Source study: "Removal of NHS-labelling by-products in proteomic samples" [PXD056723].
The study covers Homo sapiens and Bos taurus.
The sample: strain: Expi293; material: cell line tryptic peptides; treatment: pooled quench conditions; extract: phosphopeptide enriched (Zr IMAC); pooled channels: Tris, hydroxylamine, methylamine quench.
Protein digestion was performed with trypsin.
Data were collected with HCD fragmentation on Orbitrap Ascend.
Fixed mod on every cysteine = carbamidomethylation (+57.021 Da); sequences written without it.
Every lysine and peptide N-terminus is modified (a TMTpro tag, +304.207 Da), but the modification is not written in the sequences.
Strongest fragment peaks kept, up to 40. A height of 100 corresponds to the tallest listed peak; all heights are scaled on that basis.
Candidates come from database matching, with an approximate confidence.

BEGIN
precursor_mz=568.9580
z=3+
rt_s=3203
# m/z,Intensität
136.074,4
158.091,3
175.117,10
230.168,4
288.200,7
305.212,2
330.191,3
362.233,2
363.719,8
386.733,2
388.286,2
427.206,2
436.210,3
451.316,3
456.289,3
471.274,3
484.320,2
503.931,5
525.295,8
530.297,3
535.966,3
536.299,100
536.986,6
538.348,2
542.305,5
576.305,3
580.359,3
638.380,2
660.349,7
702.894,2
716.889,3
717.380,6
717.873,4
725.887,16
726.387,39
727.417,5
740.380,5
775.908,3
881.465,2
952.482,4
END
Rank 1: GYLGGENRVS(+79.97)IR
Posterior probability: 99%
Modified residues: phosphorylation on S10
Calculated monoisotopic mass: 1703.8681 Da
Precursor error: -9.3 ppm
Bond coverage: 7 of 11
Neutral mass: 1703.852 Da
Residues the ladder does not order: G4-E6, N7-R8, V9-S10
Fragment annotation: [(136.074, "immonium Y"), (158.091, "y1-NH3"), (175.117, "y1"), (288.200, "y2"), (305.212, "tag ion"), (362.233, "b1"), (363.719, "y6-H3PO4 2+"), (456.289, "y4-H3PO4"), (525.295, "b2"), (536.299, "precursor-H3PO4 3+"), (576.305, "b8 2+"), (638.380, "b3"), (660.349, "b10-H3PO4 2+"), (716.889, "b11-H3PO4 2+"), (881.465, "b6")]